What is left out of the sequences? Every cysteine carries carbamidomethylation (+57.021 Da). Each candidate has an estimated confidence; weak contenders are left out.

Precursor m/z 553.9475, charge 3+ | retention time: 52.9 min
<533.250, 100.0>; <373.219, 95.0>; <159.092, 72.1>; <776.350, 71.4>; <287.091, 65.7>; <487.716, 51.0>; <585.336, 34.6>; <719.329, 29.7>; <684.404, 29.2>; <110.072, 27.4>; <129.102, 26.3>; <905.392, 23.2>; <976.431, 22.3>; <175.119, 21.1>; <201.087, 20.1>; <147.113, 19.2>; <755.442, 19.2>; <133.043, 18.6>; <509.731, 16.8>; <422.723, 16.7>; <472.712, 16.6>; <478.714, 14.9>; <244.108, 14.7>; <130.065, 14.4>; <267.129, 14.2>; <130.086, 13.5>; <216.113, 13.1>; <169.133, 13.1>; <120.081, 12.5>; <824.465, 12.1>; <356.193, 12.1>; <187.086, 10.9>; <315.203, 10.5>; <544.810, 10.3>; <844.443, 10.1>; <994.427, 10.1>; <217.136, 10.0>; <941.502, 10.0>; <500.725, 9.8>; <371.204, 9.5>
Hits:
  K(gg)QTLVAEGWCPTR 99%
Chemical formula: C71H114N22O22S | Precursor error: +0.5 ppm | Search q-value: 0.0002 | Source protein: V-type proton ATPase subunit a (A0A0F7SJZ9) | Species: Phaffia rhodozyma
Matched peaks: C(cam) immonium 133.043; W immonium 159.092; y1 175.119; AE internal 201.087; GW-CO internal 216.113; GW internal 244.108; y4^2+ 267.129; y3-NH3 356.193; b2 371.204; y3 373.219; y4 533.250; b4 585.336; b5 684.404; y5 719.329; b6 755.442; y6 776.350; y7 905.392; b8 941.502; y8 976.431

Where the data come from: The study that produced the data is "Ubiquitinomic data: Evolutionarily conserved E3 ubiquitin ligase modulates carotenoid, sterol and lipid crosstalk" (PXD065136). Material from Phaffia rhodozyma was analysed. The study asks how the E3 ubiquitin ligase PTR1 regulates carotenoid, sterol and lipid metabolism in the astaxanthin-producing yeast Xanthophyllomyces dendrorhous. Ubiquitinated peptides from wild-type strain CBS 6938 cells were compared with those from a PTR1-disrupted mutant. Experimental condition: strain: CBS 6938; material: cells; time: 12 h culture; extract: K-ε-GG ubiquitin remnant peptide enrichment. The digestion used trypsin. Spectra were recorded on Q Exactive HF-X using HCD fragmentation.